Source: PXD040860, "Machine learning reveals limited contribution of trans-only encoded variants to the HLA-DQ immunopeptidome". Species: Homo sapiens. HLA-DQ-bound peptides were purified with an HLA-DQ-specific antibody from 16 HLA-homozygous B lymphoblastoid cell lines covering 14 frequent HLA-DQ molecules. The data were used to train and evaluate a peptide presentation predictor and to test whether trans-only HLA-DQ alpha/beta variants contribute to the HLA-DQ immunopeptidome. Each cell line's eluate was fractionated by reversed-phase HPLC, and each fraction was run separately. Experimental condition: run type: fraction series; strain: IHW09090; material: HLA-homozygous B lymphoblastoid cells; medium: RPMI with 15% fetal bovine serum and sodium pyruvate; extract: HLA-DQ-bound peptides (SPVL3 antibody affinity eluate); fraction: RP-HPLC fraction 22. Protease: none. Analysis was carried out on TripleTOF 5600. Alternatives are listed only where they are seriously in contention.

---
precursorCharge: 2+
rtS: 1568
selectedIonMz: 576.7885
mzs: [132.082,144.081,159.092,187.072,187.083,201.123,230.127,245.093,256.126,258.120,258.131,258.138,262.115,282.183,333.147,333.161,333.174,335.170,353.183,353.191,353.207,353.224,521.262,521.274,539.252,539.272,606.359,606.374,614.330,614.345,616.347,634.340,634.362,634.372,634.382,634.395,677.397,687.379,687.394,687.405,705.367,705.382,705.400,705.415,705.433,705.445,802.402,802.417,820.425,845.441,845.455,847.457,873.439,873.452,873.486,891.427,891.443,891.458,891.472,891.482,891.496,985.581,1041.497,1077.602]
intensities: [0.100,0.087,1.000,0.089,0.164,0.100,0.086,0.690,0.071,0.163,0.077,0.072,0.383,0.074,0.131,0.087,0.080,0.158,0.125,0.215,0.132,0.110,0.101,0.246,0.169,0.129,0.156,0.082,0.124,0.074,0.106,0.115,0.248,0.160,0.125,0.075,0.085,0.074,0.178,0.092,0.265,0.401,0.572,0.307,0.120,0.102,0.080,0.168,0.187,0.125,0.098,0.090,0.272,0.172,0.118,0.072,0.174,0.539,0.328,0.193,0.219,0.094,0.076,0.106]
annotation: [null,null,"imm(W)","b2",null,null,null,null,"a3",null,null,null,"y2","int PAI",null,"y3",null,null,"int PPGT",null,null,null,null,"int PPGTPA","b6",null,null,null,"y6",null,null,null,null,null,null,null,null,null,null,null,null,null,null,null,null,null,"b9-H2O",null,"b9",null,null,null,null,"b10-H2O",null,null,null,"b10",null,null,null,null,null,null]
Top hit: DAPPGTPAIAWG
Assignment confidence: strong
Calculated monoisotopic mass: 1151.5611 Da
Cleavages seen: 4 of 11
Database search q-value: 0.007
Taxon: Homo sapiens
Stretches of unproven order: D1-A2, P3-T6, P7-I9, W11-G12